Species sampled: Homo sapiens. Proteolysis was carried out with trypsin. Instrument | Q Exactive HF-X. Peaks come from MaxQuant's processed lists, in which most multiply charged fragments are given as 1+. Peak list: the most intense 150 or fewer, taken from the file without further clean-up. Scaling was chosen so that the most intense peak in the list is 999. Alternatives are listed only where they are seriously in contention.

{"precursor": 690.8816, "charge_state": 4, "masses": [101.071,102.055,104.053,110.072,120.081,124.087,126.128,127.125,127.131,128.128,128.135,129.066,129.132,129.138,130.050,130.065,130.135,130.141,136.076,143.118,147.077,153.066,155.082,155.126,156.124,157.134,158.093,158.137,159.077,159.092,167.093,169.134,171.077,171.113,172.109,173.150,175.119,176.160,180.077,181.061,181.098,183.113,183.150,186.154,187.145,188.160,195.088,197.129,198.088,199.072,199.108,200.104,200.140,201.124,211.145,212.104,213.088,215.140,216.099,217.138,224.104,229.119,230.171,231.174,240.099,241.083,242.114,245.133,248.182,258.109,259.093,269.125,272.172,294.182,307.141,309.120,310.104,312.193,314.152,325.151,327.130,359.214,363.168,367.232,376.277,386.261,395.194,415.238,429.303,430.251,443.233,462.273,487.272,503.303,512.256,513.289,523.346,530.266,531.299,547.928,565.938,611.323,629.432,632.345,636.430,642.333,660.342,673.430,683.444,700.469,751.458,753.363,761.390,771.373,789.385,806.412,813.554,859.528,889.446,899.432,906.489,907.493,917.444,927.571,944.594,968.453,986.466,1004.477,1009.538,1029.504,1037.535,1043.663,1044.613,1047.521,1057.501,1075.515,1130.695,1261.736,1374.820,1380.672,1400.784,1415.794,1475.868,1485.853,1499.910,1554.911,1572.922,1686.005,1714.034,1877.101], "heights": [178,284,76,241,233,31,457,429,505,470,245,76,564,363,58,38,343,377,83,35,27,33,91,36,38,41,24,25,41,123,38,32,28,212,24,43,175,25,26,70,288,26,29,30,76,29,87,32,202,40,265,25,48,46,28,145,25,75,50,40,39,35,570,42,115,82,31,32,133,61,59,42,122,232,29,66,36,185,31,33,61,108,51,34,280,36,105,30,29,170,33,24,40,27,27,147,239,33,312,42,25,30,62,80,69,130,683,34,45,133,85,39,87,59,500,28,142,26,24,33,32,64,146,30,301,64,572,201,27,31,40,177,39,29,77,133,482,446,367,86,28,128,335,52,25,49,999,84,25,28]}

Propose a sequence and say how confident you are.
[TMT6plex]-EATEEQSALPTLMSVMLAK[TMT6plex]PR
Posterior probability: 99%
Close rivals: none in contention

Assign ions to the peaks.
- y12, 1572.922
- b4, 660.342
- b7-H2O, 986.466
- whole tag, 230.171
- reporter, 129.132
- reporter, 127.131
- b5, 789.385
- y8, 1130.695
- reporter, 128.128
- reporter, 126.128
- y9, 1261.736
- reporter, 127.125
- reporter, 130.141
- y10, 1374.820
- reporter, 129.138
- reporter, 130.135
- y11, 1475.868
- b3, 531.299
- y6, 944.594
- internal-PT-H2O, 181.098
- imm. E, 102.055
- internal-PT, 199.108
- reporter, 128.135
- internal-LPT-H2O, 294.182
- internal-PT-CO, 171.113
- internal-QS-H2O, 198.088
- b7, 1004.477
- internal-LPT, 312.193
- imm. Q, 101.071
- y7, 1043.663
- y1, 175.119
- b2, 430.251
- b3-H2O, 513.289
- b6, 917.444
- y5, 813.554
- b8, 1075.515
- y4, 700.469
- b4-H2O, 642.333
- y2, 272.172
- internal-EQ-H2O, 240.099
- b1, 359.214
- a5, 761.390
- y13, 1686.005
- internal-EE-H2O, 241.083
- a4, 632.345
- b8-H2O, 1057.501
- imm. M, 104.053
- internal-TL-CO, 187.145
- internal-TL, 215.140
- y3, 629.432
- internal-EQ, 258.109
- b5-H2O, 771.373
- internal-EE, 259.093
- internal-QS, 216.099
- y12-H2O, 1554.911
- y4-NH3, 683.444
- whole tag isotope, 231.174
- internal-SA, 159.077
- internal-LM-CO, 217.138
- internal-MLAK[TMT6plex], 673.430
- b6-H2O, 899.432
- internal-PTLM, 443.233
- internal-PTLMS, 530.266
- internal-TL-H2O, 197.129
- internal-LM, 245.133
- internal-VMLA, 415.238
- y6-NH3, 927.571
- internal-LP-CO, 183.150
- a8, 1047.521
- internal-AK[TMT6plex], 429.303
- internal-LP, 211.145
- a3, 503.303
- y1-NH3, 158.093
- a6, 889.446

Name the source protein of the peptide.
Serine/threonine-protein kinase tousled-like 2 (TLK2, Q86UE8), residues 138 to 158.

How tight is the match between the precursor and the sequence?
m/z (calc) = 690.8815; error = +0.2 ppm.

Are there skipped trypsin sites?
The peptide contains none.

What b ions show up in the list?
b1, b2, b3, b4, b5, b6, b7 and b8.